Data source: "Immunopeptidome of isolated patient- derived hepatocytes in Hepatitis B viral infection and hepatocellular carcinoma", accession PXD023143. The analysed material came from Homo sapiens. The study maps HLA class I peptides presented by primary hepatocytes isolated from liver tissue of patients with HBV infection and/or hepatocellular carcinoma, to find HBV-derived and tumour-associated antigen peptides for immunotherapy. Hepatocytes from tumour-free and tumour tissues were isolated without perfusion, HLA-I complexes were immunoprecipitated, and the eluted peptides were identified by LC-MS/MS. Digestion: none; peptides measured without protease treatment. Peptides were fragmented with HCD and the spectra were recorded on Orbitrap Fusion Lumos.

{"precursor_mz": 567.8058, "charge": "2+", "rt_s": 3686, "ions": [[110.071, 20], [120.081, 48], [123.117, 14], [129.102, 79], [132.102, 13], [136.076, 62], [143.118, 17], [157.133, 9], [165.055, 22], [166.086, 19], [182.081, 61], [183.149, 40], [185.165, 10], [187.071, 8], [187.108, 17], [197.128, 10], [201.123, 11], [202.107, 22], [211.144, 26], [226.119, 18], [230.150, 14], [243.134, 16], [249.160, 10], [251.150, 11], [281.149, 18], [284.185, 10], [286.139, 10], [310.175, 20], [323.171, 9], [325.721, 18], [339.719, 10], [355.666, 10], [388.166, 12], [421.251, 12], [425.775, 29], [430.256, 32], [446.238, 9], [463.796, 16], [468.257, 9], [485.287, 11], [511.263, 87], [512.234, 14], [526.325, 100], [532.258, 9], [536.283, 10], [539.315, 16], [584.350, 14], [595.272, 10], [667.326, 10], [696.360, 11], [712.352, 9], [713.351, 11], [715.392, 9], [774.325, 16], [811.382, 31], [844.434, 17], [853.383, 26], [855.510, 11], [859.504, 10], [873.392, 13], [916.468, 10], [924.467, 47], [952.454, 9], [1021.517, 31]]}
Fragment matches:
182.081: y1 +Y
310.175: y2 +K
696.360: y6
811.382: y7 +D
924.467: y8 +L
1021.517: y9 +P
511.263: y9 2+
211.144: b2 +LP
183.149: a2
286.139: int. LDG
512.234: int. PLDGE
136.076: immonium Y
Leading candidate: LPLDGETVKY [0.99]
Elemental formula: C52H83N11O17; Monoisotopic mass: 1133.5968 Da; Precursor mass error: +0.2 ppm; Share of listed intensity explained: 33%; Bond coverage: 6 of 9; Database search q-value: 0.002; From protein: Ral GTPase-activating protein subunit beta (RALGAPB, Q86X10); Residues: 76-85; Taxon: Homo sapiens